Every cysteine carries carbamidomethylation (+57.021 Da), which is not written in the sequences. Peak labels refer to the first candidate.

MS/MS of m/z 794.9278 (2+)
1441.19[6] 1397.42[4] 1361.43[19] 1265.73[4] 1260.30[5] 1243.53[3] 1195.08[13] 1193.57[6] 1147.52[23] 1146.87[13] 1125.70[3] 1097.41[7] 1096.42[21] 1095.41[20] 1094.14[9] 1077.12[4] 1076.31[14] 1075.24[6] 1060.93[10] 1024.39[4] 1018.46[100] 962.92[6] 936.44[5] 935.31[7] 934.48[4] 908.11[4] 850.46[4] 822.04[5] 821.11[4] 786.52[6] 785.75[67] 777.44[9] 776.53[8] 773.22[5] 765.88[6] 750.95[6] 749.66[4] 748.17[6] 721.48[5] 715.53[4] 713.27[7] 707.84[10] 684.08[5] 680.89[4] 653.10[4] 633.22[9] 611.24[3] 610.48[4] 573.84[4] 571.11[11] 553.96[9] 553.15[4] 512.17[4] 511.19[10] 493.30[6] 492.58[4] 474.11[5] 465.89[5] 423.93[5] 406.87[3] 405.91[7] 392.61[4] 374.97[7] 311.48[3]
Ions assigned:
- 850.46: y7
- 1018.46: y9
- 1147.52: y10
- 1361.43: y12
- 571.11: b5
- 1024.39: b10
- 1243.53: y11-NH3
- 553.15: b5-H2O
- 553.96: b5-NH3
- 785.75: p-H2O(2+)
ID: QVTIEPAGEVYNIR, probable, 90%
Formula: C70H113N19O23
Mass error: +9.7 ppm
Taxon: Trichococcus patagoniensis
Precursor neutral mass: 1587.841 Da
Stretches of unproven order: Q1-V2, T3-I4, P6-A7, G8-V10, Y11-R14

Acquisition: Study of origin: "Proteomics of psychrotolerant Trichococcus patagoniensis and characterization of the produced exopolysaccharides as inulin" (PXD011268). The sample under study is from Trichococcus patagoniensis. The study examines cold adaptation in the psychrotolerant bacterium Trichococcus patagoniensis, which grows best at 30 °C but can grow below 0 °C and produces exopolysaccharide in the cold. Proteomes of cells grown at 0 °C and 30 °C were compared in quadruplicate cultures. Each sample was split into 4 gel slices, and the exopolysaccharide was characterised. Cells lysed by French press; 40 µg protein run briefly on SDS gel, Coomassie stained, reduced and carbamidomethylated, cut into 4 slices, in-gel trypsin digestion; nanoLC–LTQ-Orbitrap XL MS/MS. Sample details: strain: DSM 18806T; material: cells; treatment: growth at 30 °C; extract: French press lysate, in-gel tryptic digest; fraction: gel slice c. Enzymatic digestion was performed using trypsin. Acquired with CID fragmentation. The fragment scans are low resolution (about ±0.5 m/z).